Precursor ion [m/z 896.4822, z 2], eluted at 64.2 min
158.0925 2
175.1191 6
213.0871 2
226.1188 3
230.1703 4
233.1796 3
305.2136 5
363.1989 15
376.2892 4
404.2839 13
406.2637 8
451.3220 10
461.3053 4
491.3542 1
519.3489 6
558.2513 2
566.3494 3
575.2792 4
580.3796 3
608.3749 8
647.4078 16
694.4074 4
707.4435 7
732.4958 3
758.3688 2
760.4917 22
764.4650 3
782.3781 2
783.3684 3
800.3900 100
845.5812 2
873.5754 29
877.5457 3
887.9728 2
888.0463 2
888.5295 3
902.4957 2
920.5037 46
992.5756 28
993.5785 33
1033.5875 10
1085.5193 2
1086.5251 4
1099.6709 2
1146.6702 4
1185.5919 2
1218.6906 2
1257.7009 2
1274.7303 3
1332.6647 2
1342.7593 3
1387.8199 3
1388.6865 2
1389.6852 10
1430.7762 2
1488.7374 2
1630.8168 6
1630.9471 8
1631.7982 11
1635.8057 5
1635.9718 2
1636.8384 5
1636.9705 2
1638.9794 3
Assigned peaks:
175.1191  y1+ +R
363.1989  y3+ +ST
575.2792  y5+ +PD
800.3900  y8+ +PGA
1085.5193  y11+ +GLD
1388.6865  y14+ +GFV
404.2839  b1+ +[TMTpro]-V
461.3053  b2+ +G
608.3749  b3+ +F
707.4435  b4+ +V
764.4650  b5+ +G
877.5457  b6+ +L
992.5756  b7+ +D
158.0925  y1-NH3+
558.2513  y5-NH3+
782.3781  y8-H2O+
783.3684  y8-NH3+
376.2892  a1+
580.3796  a3+
887.9728  p-NH3++
213.0871  internal-DP
226.1188  internal-PGA
305.2136  intact tag
993.5785  b7+ M+1
Best match: [TMTpro]-VGFVGLDPGAPDSTR
Conf.: high
Formula: C73[13C]7H127N19[15N]2O25
Monoisotopic mass: 1790.9488 Da
Explained intensity: 50%
Backbone bonds with an ion: 10 of 14
Protein's organism: Mus musculus

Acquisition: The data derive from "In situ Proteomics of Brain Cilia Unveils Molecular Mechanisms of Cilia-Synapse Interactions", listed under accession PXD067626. organism=Mus musculus. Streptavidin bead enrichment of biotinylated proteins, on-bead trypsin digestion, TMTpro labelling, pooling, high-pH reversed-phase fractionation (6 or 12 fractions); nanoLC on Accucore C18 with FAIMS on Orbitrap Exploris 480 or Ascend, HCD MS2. Proteins were cut into peptides with trypsin. Tandem mass spectra were obtained by HCD.